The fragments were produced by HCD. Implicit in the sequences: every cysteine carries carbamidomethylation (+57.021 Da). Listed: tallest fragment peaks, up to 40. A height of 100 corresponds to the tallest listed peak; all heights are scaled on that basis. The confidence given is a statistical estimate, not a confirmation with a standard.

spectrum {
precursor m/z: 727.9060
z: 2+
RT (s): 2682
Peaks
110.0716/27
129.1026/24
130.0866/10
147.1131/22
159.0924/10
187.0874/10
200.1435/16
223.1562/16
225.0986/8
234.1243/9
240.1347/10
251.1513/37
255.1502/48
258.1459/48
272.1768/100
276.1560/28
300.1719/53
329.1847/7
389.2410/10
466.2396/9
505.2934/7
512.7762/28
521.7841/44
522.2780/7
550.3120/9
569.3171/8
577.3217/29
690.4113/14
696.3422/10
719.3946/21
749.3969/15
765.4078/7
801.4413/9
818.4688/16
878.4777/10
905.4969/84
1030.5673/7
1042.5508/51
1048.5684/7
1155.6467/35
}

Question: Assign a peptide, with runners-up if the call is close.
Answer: WILHSQISTIEK
Chance of being right: 99%

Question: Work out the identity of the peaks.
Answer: [(110.0716, "Imm-H"), (129.1026, "y1-H2O"), (130.0866, "y1-NH3"), (147.1131, "y1"), (159.0924, "Imm-W"), (223.1562, "LH-CO internal"), (225.0986, "HS internal"), (251.1513, "LH internal"), (258.1459, "y2-H2O"), (272.1768, "a2"), (276.1560, "y2"), (300.1719, "b2"), (329.1847, "SQI internal"), (389.2410, "y3"), (466.2396, "LHSQ internal"), (512.7762, "y9-H2O 2+"), (521.7841, "y9 2+"), (550.3120, "b4"), (569.3171, "y10-H2O 2+"), (577.3217, "y5"), (690.4113, "y6"), (719.3946, "prec-NH3 2+"), (765.4078, "b6"), (801.4413, "y7-NH3"), (818.4688, "y7"), (878.4777, "b7"), (905.4969, "y8"), (1042.5508, "y9"), (1048.5684, "b9-H2O"), (1155.6467, "y10")]

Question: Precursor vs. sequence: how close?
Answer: With a calculated m/z of 727.9037, the error comes to +3.1 ppm.

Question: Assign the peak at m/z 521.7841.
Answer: The peak at m/z 521.7841 comes from y9 2+, that is, the last 9 residues (HSQISTIEK), charge 2+.